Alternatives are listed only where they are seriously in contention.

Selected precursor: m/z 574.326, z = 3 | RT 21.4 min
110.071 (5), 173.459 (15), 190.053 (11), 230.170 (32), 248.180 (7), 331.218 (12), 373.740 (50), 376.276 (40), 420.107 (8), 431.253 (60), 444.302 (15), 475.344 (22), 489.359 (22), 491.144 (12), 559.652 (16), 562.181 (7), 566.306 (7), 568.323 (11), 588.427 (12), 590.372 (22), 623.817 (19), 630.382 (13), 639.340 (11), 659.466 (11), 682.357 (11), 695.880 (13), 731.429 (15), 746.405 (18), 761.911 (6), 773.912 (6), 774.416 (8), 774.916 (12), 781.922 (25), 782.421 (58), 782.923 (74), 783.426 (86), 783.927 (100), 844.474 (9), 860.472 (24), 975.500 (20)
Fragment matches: y_1 +K[+229.1629] 376.276 | y_2 +V 475.344 | y_3 +D 590.372 | y_4++ +R 373.740 | y_5++ +D 431.253 | y_8++ +WTE 639.340 | y_9++ +L 695.880 | b_1 +[+229.1629]-T 331.218 | b_2 +L 444.302 | b_3 +W 630.382 | b_4 +T 731.429 | b_5 +E 860.472 | b_6 +D 975.500 | b_7++ +R 566.306 | b_8++ +D 623.817 | y_5-NH3 844.474 | precursor-H2O+++ 568.323 | tag ion 230.170
ID: [+229.1629]-TLWTEDRDVK[+229.1629]
Confidence in the match: high
Share of listed intensity explained: 43%; Backbone bonds with an ion: 9 of 9; Protein: Dynein axonemal heavy chain 8 (DNAH8, Q96JB1); Location: 1012-1021; Species: Homo sapiens; Neutral mass: 1719.956 Da; Residues whose order the peaks leave open: none

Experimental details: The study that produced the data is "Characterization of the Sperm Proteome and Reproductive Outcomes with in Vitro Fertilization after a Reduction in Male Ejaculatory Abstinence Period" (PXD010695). Sample origin: Homo sapiens. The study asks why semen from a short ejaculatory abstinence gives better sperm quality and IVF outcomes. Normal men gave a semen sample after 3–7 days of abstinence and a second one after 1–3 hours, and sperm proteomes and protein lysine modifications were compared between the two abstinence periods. Sample details: material: sperm from semen; clinical group: normal. Cleaved with trypsin. Peptides were fragmented with HCD and the spectra were recorded on Orbitrap Fusion.